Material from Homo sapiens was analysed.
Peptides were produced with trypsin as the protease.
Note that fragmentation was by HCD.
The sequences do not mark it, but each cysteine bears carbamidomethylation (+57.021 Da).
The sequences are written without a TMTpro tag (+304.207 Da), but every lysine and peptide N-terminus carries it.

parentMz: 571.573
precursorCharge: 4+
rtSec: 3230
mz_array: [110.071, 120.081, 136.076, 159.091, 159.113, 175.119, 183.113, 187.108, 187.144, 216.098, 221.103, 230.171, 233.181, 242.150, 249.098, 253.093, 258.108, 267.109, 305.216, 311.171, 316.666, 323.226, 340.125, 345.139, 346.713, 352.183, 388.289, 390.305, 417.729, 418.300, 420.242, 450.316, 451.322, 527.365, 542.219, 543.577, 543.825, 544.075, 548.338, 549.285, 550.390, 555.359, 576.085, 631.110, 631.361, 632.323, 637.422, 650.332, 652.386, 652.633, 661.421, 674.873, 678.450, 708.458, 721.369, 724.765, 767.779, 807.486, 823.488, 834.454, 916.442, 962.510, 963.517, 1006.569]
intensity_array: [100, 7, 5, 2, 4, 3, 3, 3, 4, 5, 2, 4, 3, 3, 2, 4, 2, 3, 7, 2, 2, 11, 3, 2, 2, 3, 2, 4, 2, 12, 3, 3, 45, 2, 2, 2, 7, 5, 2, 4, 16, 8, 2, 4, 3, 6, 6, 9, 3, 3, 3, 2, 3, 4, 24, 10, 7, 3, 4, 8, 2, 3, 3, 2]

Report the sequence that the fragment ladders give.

Since the precursor at m/z 571.573 has charge 4+, its neutral mass is 2282.263 Da.

y ions read from the C-terminal end; the starting point is water plus a proton (19.018):
y1 451.322: +432.304 = K(+304.21)
y2 550.390: +99.068 = V
y3 678.450: +128.060 = Q
y4 807.486: +129.036 = E
The gap from the last y ion to the whole peptide (MH+) is 1475.78, which corresponds to an unresolved gap

Series: b; read from: N-terminus; start: a proton (1.007):
b1 420.242: +419.235 = D with the terminal +304.21
b2 549.285: +129.043 = E
b3 650.332: +101.047 = T
b4 721.369: +71.037 = A
b5 834.454: +113.085 = L/I
b6 962.510: +128.056 = Q

Given the precursor mass, the b ion at 962.510 and the y ion at 807.486 break bonds that are 514.28 apart: an unresolved gap

The steps fix DETALQ[514.28 Da]EQVK, where a mass stands for residues that they leave open. Any L could be I.

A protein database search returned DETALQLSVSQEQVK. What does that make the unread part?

514.28 = LSVSQ (calculated 514.275)
Its calculated mass is 2282.261 Da, and the precursor gives 2282.263.

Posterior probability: 0.99
Fragment matches: 451.322 (y1); 721.369 (b4); 550.390 (y2); 650.332 (b3); 834.454 (b5); 305.216 (intact tag); 632.323 (b3-H2O); 549.285 (b2); 963.517 (b6 isotope); 652.386 (y9-H2O²⁺); 962.510 (b6); 661.421 (y3-NH3); 678.450 (y3); 420.242 (b1); 807.486 (y4); 345.139 (internal SQE)